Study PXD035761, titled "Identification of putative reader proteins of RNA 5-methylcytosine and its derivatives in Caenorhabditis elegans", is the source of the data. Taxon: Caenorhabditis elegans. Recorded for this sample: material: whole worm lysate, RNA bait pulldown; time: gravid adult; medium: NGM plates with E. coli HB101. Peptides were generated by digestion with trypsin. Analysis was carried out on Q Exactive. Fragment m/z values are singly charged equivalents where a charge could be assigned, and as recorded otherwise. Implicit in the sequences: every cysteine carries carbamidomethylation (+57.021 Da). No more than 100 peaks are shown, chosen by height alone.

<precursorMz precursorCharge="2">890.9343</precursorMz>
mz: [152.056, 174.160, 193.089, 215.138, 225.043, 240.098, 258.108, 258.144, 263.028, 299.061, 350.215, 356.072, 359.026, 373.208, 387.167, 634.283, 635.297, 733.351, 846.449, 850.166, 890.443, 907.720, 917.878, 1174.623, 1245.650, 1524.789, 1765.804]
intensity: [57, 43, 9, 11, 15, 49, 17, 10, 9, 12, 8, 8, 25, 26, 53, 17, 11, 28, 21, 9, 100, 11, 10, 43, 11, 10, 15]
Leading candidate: EQFMATQVIVCTPEK
Posterior probability: 0.99
PTMs: only the fixed ones | Molecular formula: C77H125N19O25S2 | Monoisotopic mass: 1779.8535 Da | Intensity explained: 43% | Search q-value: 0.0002 | Protein match: U5 small nuclear ribonucleoprotein 200 kDa helicase (snrp-200, Q9U2G0) | Position in protein: 572-586 | Species: Caenorhabditis elegans | Neutral mass: 1779.854 Da | Residues whose order the peaks leave open: E1-Q2, F3-M4, T6-V8, C11-T12, P13-K15
Assigned peaks: 240.098 [b2-H2O], 258.108 [b2], 258.144 [y2-H2O], 373.208 [y3], 387.167 [b3-H2O], 634.283 [y5], 733.351 [y6], 846.449 [y7], 1174.623 [y10], 1245.650 [y11]